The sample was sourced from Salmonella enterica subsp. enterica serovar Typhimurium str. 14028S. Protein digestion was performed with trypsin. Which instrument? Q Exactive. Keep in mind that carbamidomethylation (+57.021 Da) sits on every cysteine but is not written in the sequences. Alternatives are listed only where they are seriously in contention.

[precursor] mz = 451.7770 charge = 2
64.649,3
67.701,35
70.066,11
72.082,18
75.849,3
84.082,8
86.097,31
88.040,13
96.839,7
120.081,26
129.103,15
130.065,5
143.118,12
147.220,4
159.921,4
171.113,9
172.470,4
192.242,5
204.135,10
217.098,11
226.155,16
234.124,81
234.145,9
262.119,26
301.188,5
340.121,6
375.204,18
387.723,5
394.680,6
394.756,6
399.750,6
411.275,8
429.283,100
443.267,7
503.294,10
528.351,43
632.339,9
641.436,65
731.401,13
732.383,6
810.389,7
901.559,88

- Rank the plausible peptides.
  - NFLVPKGK (almost certain)

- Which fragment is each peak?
  imm. P at 70.066 | imm. V at 72.082 | imm. K-NH3 at 84.082 | imm. L/I at 86.097 | imm. F at 120.081 | y1-H2O at 129.103 | y2 at 204.135 | int PK at 226.155 | a2 at 234.124 | b2 at 262.119 | b3 at 375.204 | y7(2+) at 394.756 | y4-H2O at 411.275 | y4 at 429.283 | prec-NH3(2+) at 443.267 | y5 at 528.351 | y6 at 641.436

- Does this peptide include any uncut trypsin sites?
  After K6; 1 in total.

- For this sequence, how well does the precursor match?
  Compared with the calculated m/z (451.7765), the error amounts to +1.0 ppm.

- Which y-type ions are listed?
  y2, y4, y5, y6 and y7.

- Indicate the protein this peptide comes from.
  Large ribosomal subunit protein bL9 (rplI, Q8ZK80, Salmonella typhimurium), residues 28 to 35; number of other genes with the same peptide: 2.